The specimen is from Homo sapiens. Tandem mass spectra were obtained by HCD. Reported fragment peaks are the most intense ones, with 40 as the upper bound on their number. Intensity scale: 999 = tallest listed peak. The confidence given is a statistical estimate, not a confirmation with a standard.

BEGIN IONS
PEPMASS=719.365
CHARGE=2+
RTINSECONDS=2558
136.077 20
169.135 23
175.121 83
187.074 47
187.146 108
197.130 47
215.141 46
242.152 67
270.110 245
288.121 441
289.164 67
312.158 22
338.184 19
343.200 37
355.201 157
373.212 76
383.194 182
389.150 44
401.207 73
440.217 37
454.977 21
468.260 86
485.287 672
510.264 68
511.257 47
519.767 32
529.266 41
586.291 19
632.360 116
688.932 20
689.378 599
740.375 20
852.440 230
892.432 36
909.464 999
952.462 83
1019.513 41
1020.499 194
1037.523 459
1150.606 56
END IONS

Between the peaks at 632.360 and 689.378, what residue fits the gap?
It works out to 57.018, which fits glycine (G) (residue mass 57.021).

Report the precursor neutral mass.
1436.715 Da; that is (m/z − 1.00728) times 2.

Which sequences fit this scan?
1. ADTLQGYGFPVNR, near certain

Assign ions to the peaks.
immonium Y: 136.077
PV-CO internal: 169.135
y_1: 175.121
b_2: 187.074
TL-CO internal: 187.146
PV internal: 197.130
TL internal: 215.141
LQ internal: 242.152
b_3-H2O: 270.110
b_3: 288.121
y_2: 289.164
TLQ internal: 343.200
a_4: 373.212
b_4-H2O: 383.194
b_4: 401.207
y_4-NH3: 468.260
y_4: 485.287
b_5-H2O: 511.257
b_5: 529.266
b_6: 586.291
y_5: 632.360
y_6: 689.378
y_7: 852.440
y_8-NH3: 892.432
y_8: 909.464
y_9-NH3: 1020.499
y_9: 1037.523
y_10: 1150.606

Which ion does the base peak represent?
It is y_8 at m/z 909.464: the last 8 residues (GYGFPVNR), charge 1+.